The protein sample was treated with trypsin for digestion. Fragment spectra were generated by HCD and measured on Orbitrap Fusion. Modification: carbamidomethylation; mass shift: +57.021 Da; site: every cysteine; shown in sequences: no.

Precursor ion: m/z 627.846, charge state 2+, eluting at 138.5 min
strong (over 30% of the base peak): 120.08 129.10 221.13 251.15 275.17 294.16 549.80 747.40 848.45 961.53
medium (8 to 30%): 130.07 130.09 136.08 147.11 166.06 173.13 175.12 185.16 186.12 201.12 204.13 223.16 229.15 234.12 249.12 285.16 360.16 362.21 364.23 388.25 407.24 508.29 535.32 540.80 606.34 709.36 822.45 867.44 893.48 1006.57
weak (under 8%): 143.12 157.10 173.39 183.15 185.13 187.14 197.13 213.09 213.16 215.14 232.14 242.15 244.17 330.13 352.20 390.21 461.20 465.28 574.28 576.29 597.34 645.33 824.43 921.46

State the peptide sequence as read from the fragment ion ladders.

Neutral precursor mass: 1253.677 Da, from m/z 627.846 at charge 2+.

Reading from the C-terminal end, the y series starts at water plus a proton (19.018):
y1 147.11: +128.09 = K
y2 204.13: +57.02 = G
y3 275.17: +71.04 = A
y4 388.25: +113.08 = L/I
y5 535.32: +147.07 = F
y7 747.40: +212.08 = possibly D + P (order not shown)
y8 848.45: +101.05 = T
y9 961.53: +113.08 = L/I
Gap from the last y ion to MH+: 293.15 = possibly H + R (order not shown)

In the b series, reading runs from the N-terminus and begins at a proton (1.007):
b? 157.10: +156.09 = possibly R, or G + V (order not shown)
b? 294.16: +137.06 = H
b? 407.24: +113.08 = L/I
b? 508.29: +101.05 = T
b? 867.44: +359.15 = an unassigned stretch

Reading, N- to C-terminus: [gap 156.09]HLT[gap 212.08]FLAGK (unresolved stretches are given as masses). L is written for L/I.

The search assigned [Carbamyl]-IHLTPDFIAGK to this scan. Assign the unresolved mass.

- [Carbamyl]-I: calculated 156.090, observed 156.09
- PD: calculated 212.080, observed 212.08
Whole peptide: calculated 1253.677 Da, measured 1253.677.

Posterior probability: 0.90
Annotation:
mz,ion
120.08,immonium F
129.10,a1
130.09,y1-NH3
147.11,y1
157.10,b1
185.13,internal IA
186.12,y2-H2O
187.14,internal LT-CO
197.13,internal LT-H2O
204.13,y2
213.09,internal PD
215.14,internal LT
223.16,internal HL-CO
242.15,internal IAG
251.15,internal HL
275.17,y3
294.16,b2
352.20,internal HLT
360.16,internal PDF
388.25,y4
407.24,b3
461.20,internal TPDF
508.29,b4
535.32,y5
540.80,y10-H2O^2
549.80,y10^2
747.40,y7
848.45,y8
867.44,b7
961.53,y9